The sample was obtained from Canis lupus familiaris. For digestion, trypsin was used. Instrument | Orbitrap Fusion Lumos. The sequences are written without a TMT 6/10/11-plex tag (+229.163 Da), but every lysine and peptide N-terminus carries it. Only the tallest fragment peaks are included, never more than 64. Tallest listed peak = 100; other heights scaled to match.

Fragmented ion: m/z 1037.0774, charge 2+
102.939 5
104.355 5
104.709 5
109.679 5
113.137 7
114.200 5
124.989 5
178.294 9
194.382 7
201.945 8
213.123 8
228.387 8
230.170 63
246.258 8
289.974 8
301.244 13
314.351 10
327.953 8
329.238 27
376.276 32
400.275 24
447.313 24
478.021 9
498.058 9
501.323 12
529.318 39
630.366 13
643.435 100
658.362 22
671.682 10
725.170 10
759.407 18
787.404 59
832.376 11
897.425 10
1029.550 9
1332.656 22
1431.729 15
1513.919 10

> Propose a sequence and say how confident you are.
VAEEEPSTSTAVPVAK
Confidence in the match: 99%
Other possibilities: none found

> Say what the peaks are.
230.170 -> cleaved tag; 301.244 -> a_1; 329.238 -> b_1; 376.276 -> y_1; 400.275 -> b_2; 447.313 -> y_2; 529.318 -> b_3; 630.366 -> a_4; 643.435 -> y_4; 658.362 -> b_4; 759.407 -> a_5; 787.404 -> b_5

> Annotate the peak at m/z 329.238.
The peak at m/z 329.238 is assigned to b_1, which represents the first residue (V), charge 1+.

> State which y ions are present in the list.
y1, y2 and y4.